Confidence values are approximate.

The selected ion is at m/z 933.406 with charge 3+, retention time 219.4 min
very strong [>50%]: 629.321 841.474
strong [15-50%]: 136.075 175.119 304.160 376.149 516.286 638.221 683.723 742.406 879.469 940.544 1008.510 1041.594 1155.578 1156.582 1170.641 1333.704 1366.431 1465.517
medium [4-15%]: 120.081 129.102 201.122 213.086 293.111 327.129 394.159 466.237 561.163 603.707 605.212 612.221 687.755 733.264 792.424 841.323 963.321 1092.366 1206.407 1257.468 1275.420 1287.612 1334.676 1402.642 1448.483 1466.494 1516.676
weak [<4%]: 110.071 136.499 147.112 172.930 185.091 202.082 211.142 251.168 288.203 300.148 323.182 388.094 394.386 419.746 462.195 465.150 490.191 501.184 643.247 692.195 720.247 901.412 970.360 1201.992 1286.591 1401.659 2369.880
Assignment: DPNYDDDQENC(+57.02)VYETVVLPLDER
ID confidence: 0.98
Elemental formula: C118H176N30O47S
Calculated mass: 2797.2025 Da
Share of listed intensity explained: 62%
Bonds covered: 18 of 22
Protein match: Programmed cell death protein 4 (PDCD4, Q53EL6)
Position in protein: 140-162
Stretches of unproven order: D1-P2, D7-Q8, P19-D21
Explained peaks: 841.47 [y7], 629.32 [y5], 742.41 [y6], 136.08 [imm Y], 304.16 [y2], 376.15 [internal YET-H2O], 940.54 [y8], 1465.52 [b12], 1041.59 [y9], 175.12 [y1], 1170.64 [y10], 1333.70 [y11], 1366.43 [b11], 213.09 [b2], 293.11 [internal YE], 1092.37 [b9], 963.32 [b8], 1448.48 [b12-NH3], 394.16 [internal YET], 605.21 [b5], 327.13 [b3], 1206.41 [b10], 201.12 [internal TV], 720.25 [b6], 211.14 [internal LP], 490.19 [b4], 462.20 [a4], 185.09 [a2]

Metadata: The sample originates from Homo sapiens. Sample conditions: fraction: 09. Proteolytic enzyme: trypsin. Fragmentation mode: HCD.